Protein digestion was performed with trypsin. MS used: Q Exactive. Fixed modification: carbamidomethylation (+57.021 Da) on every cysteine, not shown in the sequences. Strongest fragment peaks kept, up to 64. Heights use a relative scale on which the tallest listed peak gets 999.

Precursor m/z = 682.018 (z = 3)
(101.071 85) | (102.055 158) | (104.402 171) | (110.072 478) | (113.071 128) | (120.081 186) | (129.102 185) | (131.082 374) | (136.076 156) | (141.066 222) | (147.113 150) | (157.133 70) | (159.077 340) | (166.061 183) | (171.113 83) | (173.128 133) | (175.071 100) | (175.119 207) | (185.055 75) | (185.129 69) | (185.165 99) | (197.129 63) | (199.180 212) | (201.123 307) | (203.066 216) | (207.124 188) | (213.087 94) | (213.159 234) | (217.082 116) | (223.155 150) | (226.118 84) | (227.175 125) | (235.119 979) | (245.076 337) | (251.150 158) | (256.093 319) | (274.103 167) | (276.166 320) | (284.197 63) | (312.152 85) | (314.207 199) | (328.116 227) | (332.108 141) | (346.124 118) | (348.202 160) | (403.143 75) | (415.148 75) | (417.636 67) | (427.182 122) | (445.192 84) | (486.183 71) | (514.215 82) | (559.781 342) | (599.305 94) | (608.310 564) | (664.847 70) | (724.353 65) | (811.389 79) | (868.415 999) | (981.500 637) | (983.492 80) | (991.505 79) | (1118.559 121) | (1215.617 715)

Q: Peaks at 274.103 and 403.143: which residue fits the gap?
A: The gap comes to 129.040. The residue that fits is glutamate (E), residue mass 129.043.

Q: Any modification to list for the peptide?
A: No modifications to list.

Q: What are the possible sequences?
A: ASDETVLLPHIGSATFETR
Est. probability: 0.99

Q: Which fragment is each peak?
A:
102.055 → immonium E
110.072 → immonium H
120.081 → immonium F
131.082 → a2
141.066 → b2-H2O
159.077 → b2
171.113 → int. IG
173.128 → int. TV-CO
175.071 → int. SD-CO
175.119 → y1
185.055 → int. SD-H2O
185.165 → int. VL-CO
199.180 → int. LL-CO
201.123 → int. TV
203.066 → int. SD
207.124 → int. PH-CO
213.159 → int. VL
217.082 → int. DE-CO
223.155 → int. HI-CO
227.175 → int. LL
235.119 → int. PH
245.076 → int. DE
251.150 → int. HI
256.093 → b3-H2O
274.103 → b3
276.166 → y2
314.207 → int. TVL
328.116 → int. DET-H2O
332.108 → int. SDE
346.124 → int. DET
348.202 → int. LPH
403.143 → b4
445.192 → int. DETV
486.183 → b5-H2O
559.781 → y10(2+)
599.305 → y11-H2O(2+)
608.310 → y11(2+)
664.847 → y12(2+)
724.353 → y6
811.389 → y7
868.415 → y8
981.500 → y9
1118.559 → y10
1215.617 → y11